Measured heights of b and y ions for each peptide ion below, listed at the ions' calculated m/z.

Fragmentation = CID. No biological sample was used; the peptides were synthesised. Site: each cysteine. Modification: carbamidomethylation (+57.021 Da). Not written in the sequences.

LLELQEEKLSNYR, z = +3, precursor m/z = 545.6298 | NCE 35
175.119 : 1 "y1"
227.175 : 6 "b2"
270.132 : 1 "y4^2"
326.674 : 1 "y5^2"
338.182 : 1 "y2"
356.218 : 2 "b3"
390.722 : 1 "y6^2"
452.225 : 1 "y3"
455.243 : 2 "y7^2"
469.302 : 1 "b4"
492.274 : 1 "b8^2"
519.764 : 2 "y8^2"
539.257 : 4 "y4"
548.816 : 1 "b9^2"
583.794 : 4 "y9^2"
592.332 : 1 "b10^2"
597.361 : 1 "b5"
640.336 : 12 "y10^2"
649.354 : 1 "b11^2"
652.341 : 2 "y5"
704.857 : 100 "y11^2"
726.403 : 2 "b6"
730.885 : 1 "b12^2"
761.399 : 11 "y12^2"
780.436 : 1 "y6"
855.446 : 1 "b7"
909.479 : 1 "y7"
983.541 : 1 "b8"
1038.521 : 1 "y8"
1096.625 : 1 "b9"

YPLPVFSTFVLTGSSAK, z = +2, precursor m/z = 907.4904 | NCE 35
261.123 : 3 "b2"
305.182 : 1 "y3"
374.207 : 12 "b3"
392.214 : 1 "y4"
449.235 : 5 "y5"
455.256 : 1 "y9^2"
471.260 : 1 "b4"
549.295 : 1 "y11^2"
550.283 : 9 "y6"
570.329 : 5 "b5"
663.367 : 11 "y7"
672.364 : 1 "y13^2"
717.397 : 6 "b6"
720.890 : 23 "y14^2"
762.436 : 9 "y8"
777.432 : 36 "y15^2"
804.429 : 1 "b7"
825.959 : 6 "y16^2"
909.504 : 1 "y9"
1010.552 : 10 "y10"
1052.545 : 2 "b9"
1097.584 : 27 "y11"
1151.614 : 4 "b10"
1244.652 : 27 "y12"
1264.698 : 2 "b11"
1343.721 : 7 "y13"
1365.745 : 1 "b12"
1422.767 : 4 "b13"
1440.773 : 100 "y14"
1509.799 : 1 "b14"
1553.857 : 10 "y15"
1596.831 : 1 "b15"
1650.910 : 1 "y16"
1667.868 : 1 "b16"

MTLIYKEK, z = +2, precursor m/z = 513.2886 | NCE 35
147.113 : 1 "y1"
233.095 : 21 "b2"
276.155 : 6 "y2"
340.703 : 1 "y5^2"
346.180 : 16 "b3"
397.245 : 32 "y6^2"
404.250 : 9 "y3"
440.236 : 1 "b7^2"
447.768 : 24 "y7^2"
459.264 : 12 "b4"
567.314 : 75 "y4"
622.327 : 3 "b5"
680.398 : 66 "y5"
750.422 : 2 "b6"
793.482 : 100 "y6"
879.464 : 14 "b7"
894.529 : 29 "y7"

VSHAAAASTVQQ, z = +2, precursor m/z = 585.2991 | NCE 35
187.108 : 1 "b2"
275.135 : 37 "y2"
324.167 : 2 "b3"
348.177 : 1 "b8^2"
374.203 : 9 "y3"
395.204 : 5 "b4"
398.701 : 3 "b9^2"
448.235 : 9 "b10^2"
466.241 : 12 "b5"
475.251 : 17 "y4"
492.249 : 1 "y10^2"
512.265 : 33 "b11^2"
535.765 : 2 "y11^2"
537.278 : 25 "b6"
562.283 : 40 "y5"
608.315 : 60 "b7"
633.320 : 18 "y6"
695.347 : 26 "b8"
704.357 : 12 "y7"
775.394 : 4 "y8"
796.395 : 17 "b9"
846.432 : 2 "y9"
895.463 : 67 "b10"
983.490 : 1 "y10"
1023.522 : 100 "b11"
1070.522 : 1 "y11"

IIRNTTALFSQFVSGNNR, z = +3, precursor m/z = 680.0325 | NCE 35
192.142 : 1 "b3^2"
202.106 : 1 "y3^2"
227.175 : 1 "b2"
249.163 : 1 "b4^2"
274.133 : 1 "y5^2"
289.162 : 5 "y2"
323.667 : 1 "y6^2"
350.211 : 1 "b6^2"
383.277 : 3 "b3"
385.730 : 2 "b7^2"
397.201 : 4 "y7^2"
403.205 : 15 "y3"
442.272 : 5 "b8^2"
460.226 : 67 "y4"
461.230 : 17 "y8^2"
497.319 : 3 "b4"
504.746 : 6 "y9^2"
515.806 : 14 "b9^2"
547.258 : 100 "y5"
559.322 : 10 "b10^2"
578.281 : 5 "y10^2"
598.367 : 9 "b5"
623.351 : 43 "b11^2"
634.823 : 6 "y11^2"
646.327 : 63 "y6"
670.341 : 8 "y12^2"
696.885 : 58 "b12^2"
699.415 : 5 "b6"
746.420 : 87 "b13^2"
770.452 : 10 "b7"
771.389 : 12 "y14^2"
789.936 : 72 "b14^2"
793.395 : 34 "y7"
818.446 : 18 "b15^2"
828.410 : 4 "y15^2"
875.468 : 20 "b16^2"
883.536 : 16 "b8"
906.461 : 10 "y16^2"
921.454 : 10 "y8"
932.489 : 8 "b17^2"
963.003 : 3 "y17^2"
1008.486 : 8 "y9"
1030.604 : 12 "b9"
1117.636 : 3 "b10"
1155.554 : 3 "y10"
1245.695 : 5 "b11"
1268.638 : 1 "y11"
1339.675 : 1 "y12"
1392.763 : 1 "b12"

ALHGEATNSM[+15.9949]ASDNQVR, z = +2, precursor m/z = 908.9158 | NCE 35
274.187 : 3 "y2"
322.187 : 10 "b3"
379.209 : 3 "b4"
402.246 : 2 "y3"
508.251 : 12 "b5"
516.289 : 31 "y4"
550.245 : 1 "b11^2"
569.251 : 1 "y10^2"
579.289 : 14 "b6"
619.775 : 1 "y11^2"
631.316 : 10 "y5"
680.336 : 8 "b7"
708.296 : 1 "b14^2"
718.348 : 23 "y6"
748.326 : 3 "y14^2"
772.326 : 2 "b15^2"
789.385 : 18 "y7"
794.379 : 17 "b8"
816.855 : 100 "y15^2"
821.860 : 1 "b16^2"
873.397 : 8 "y16^2"
881.411 : 12 "b9"
936.420 : 9 "y8"
1023.452 : 21 "y9"
1028.447 : 8 "b10"
1099.484 : 14 "b11"
1137.495 : 21 "y10"
1186.516 : 4 "b12"
1238.543 : 30 "y11"
1301.543 : 19 "b13"
1309.580 : 24 "y12"
1415.586 : 4 "b14"
1438.623 : 8 "y13"
1495.644 : 27 "y14"
1543.644 : 3 "b15"
1632.703 : 1 "y15"
1642.713 : 8 "b16"

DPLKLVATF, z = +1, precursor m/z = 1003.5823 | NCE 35
326.171 : 7 "b3"
338.171 : 1 "y3"
437.239 : 1 "y4"
454.266 : 13 "b4"
550.324 : 3 "y5"
567.350 : 20 "b5"
666.419 : 57 "b6"
678.419 : 11 "y6"
737.456 : 71 "b7"
791.503 : 6 "y7"
838.503 : 100 "b8"
888.555 : 82 "y8"

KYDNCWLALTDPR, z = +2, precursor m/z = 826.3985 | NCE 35
272.172 : 45 "y2"
292.166 : 1 "b2"
387.199 : 1 "y3"
393.229 : 1 "y7^2"
407.193 : 2 "b3"
434.176 : 1 "b6^2"
486.269 : 1 "y8^2"
488.246 : 1 "y4"
521.235 : 1 "b4"
526.237 : 1 "b8^2"
566.284 : 1 "y9^2"
601.330 : 2 "y5"
623.306 : 1 "y10^2"
633.303 : 1 "b10^2"
672.367 : 4 "y6"
681.266 : 1 "b5"
690.816 : 1 "b11^2"
739.343 : 1 "b12^2"
762.351 : 5 "y12^2"
785.452 : 5 "y7"
867.345 : 1 "b6"
971.531 : 2 "y8"
980.429 : 3 "b7"
1051.467 : 2 "b8"
1131.562 : 2 "y9"
1164.551 : 4 "b9"
1245.604 : 4 "y10"
1265.598 : 2 "b10"
1360.631 : 2 "y11"
1380.625 : 100 "b11"
1477.678 : 1 "b12"
1523.695 : 2 "y12"